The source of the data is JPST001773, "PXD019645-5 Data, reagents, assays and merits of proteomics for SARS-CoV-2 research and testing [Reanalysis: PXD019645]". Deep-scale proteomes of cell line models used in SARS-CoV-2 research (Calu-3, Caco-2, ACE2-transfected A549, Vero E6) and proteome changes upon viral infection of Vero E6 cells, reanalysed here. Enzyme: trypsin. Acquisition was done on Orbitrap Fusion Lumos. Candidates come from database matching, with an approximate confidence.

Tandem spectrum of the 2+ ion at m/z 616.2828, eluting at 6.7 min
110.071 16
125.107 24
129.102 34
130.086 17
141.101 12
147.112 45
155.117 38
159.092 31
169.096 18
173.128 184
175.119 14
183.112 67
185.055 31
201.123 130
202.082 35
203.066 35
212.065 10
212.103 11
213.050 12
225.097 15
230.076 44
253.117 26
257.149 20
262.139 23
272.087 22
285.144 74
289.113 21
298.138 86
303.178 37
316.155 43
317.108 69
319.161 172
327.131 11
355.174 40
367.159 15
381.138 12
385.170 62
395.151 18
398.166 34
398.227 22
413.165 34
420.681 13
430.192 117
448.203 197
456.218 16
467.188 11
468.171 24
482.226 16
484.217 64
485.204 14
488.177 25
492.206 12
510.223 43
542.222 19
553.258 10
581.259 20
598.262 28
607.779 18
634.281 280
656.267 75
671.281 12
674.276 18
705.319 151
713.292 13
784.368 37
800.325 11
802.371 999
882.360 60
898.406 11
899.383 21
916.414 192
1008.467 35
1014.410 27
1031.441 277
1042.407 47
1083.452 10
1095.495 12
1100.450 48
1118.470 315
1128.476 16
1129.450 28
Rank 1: LSDNPAWEGDK
Estimated confidence: almost certain
Mods: none
Intensity explained: 80%
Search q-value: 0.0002
Observed mass: 1230.551 Da
Residues whose order the peaks leave open: none
What each peak is: y7+ (802.371), y10+ (1118.470), y5+ (634.281), y9+ (1031.441), y4+ (448.203), y8+ (916.414), a2+ (173.128), y3+ (319.161), y6+ (705.319), b2+ (201.123), b4+ (430.192), b3-H2O+ (298.138), internal PAWEGD (656.267), internal SDN (317.108), b2-H2O+ (183.112), internal PAWE (484.217), y1+ (147.112), internal DN (230.076), b5-NH3+ (510.223), internal PAW (355.174), b7+ (784.368), internal SD (203.066), internal DN-CO (202.082), internal DNPA (398.166), y1-H2O+ (129.102), b4-NH3+ (413.165), internal SD-H2O (185.055), immonium W (159.092), y9-NH3+ (1014.410), internal WEGD (488.177), y2+ (262.139), y8-NH3+ (899.383), b6-NH3+ (581.259), internal PA (169.096), y1-NH3+ (130.086), internal PA-CO (141.101), internal DNP (327.131), internal NP (212.103), y8-H2O+ (898.406)